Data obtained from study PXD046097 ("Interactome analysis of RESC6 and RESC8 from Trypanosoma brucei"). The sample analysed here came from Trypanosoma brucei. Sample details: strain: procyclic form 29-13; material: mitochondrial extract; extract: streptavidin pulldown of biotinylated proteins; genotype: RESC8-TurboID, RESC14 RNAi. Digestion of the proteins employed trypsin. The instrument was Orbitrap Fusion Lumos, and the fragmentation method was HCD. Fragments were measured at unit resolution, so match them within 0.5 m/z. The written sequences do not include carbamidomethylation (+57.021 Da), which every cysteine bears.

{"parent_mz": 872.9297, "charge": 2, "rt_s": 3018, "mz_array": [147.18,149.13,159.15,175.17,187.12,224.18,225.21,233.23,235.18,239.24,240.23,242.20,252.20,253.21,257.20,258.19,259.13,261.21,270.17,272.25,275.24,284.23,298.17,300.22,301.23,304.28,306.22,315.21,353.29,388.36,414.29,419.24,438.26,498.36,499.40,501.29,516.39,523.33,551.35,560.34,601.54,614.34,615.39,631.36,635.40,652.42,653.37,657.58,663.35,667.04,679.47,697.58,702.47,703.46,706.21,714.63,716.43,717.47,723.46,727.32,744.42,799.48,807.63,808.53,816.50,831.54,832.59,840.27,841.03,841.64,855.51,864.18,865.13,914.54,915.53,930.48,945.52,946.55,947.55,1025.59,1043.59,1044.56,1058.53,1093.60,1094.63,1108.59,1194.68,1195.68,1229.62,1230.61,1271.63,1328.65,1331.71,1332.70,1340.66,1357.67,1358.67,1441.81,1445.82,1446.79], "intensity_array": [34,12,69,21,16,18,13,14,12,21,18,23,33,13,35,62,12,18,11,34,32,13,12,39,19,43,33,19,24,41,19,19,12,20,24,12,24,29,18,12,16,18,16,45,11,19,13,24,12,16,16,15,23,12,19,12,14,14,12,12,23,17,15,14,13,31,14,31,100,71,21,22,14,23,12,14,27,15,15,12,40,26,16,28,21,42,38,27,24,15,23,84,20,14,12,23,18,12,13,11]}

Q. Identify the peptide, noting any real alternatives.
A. IWNHTFDEWQLQK [99%]

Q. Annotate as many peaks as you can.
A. 147.18 -> y(1); 159.15 -> Imm-W; 257.20 -> y(2)-18; 258.19 -> y(2)-17; 272.25 -> a(2); 275.24 -> y(2); 300.22 -> b(2); 388.36 -> y(3); 414.29 -> b(3); 498.36 -> y(4)-18; 499.40 -> y(4)-17; 516.39 -> y(4); 523.33 -> a(4); 551.35 -> b(4); 635.40 -> b(5)-17; 652.42 -> b(5); 702.47 -> y(5); 703.46 -> y(5) isotope; 723.46 -> y(11)^2+; 799.48 -> b(6); 816.50 -> y(12)^2+; 831.54 -> y(6); 832.59 -> y(6) isotope; 864.18 -> precursor-18^2+; 914.54 -> b(7); 915.53 -> b(7) isotope; 946.55 -> y(7); 1025.59 -> b(8)-18; 1043.59 -> b(8); 1044.56 -> b(8) isotope; 1093.60 -> y(8); 1094.63 -> y(8) isotope; 1194.68 -> y(9); 1195.68 -> y(9) isotope; 1229.62 -> b(9); 1230.61 -> b(9) isotope; 1331.71 -> y(10); 1332.70 -> y(10) isotope; 1340.66 -> b(10)-17; 1357.67 -> b(10); 1358.67 -> b(10) isotope; 1445.82 -> y(11); 1446.79 -> y(11) isotope

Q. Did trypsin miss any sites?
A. No, none.

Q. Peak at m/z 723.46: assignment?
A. m/z 723.46 corresponds to y(11)^2+, i.e. the last 11 residues (NHTFDEWQLQK), charge 2+.

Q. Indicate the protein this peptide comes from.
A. PROP1-like PPR domain-containing protein (TB927.1.2990, Q4GYS4), residues 519 to 531.

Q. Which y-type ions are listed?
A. y1, y2, y3, y4, y5, y6, y7, y8, y9, y10, y11 and y12.